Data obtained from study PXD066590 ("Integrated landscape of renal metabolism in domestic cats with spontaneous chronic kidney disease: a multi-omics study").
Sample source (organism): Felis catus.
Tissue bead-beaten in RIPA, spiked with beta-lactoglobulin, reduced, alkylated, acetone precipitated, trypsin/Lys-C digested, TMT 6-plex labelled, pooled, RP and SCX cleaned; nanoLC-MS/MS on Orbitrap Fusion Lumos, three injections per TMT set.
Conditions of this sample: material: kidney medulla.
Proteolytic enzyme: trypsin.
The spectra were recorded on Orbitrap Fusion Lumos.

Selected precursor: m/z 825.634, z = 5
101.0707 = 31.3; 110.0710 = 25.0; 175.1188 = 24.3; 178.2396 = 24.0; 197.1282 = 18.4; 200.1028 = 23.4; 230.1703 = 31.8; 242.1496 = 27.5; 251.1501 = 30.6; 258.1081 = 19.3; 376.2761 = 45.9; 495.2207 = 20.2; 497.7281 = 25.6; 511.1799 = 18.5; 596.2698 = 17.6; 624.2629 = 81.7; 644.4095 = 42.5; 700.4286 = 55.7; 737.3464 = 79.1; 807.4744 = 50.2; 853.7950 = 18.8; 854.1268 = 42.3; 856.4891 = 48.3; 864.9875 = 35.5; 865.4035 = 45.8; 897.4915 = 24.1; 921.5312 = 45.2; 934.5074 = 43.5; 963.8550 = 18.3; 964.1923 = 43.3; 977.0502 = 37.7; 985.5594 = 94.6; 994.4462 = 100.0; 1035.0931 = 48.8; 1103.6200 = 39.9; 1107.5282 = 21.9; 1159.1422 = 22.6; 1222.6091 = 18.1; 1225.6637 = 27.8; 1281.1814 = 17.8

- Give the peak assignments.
  994.4462 b8
985.5594 y16^2
624.2629 b5
737.3464 b6
700.4286 y11^2
807.4744 y13^2
1035.0931 y17^2
856.4891 y8
865.4035 b7
921.5312 y15^2
964.1923 y24^3 M+1
644.4095 y6
1103.6200 y18^2
977.0502 y16-NH3^2
864.9875 y14^2
230.1703 whole tag
101.0707 Q immonium
251.1501 b2
242.1496 internal IQ
497.7281 b8^2
110.0710 H immonium
175.1188 y1
897.4915 y22^3
200.1028 internal QA
1159.1422 y19-NH3^2
1107.5282 b9
495.2207 b4
258.1081 internal QE
511.1799 internal HDEE
963.8550 y24^3
596.2698 a5

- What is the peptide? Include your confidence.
  LHDEEIQELQAQIQDQHVQIDVDVSK[+229.1629]PDLTAALR [0.99]

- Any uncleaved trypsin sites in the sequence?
  No.

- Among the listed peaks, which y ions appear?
  y1, y6, y8, y11, y13, y14, y15, y16, y17, y18, y22 and y24.

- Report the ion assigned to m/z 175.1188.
  Identity of m/z 175.1188: y1 - the last residue (R), charge 1+.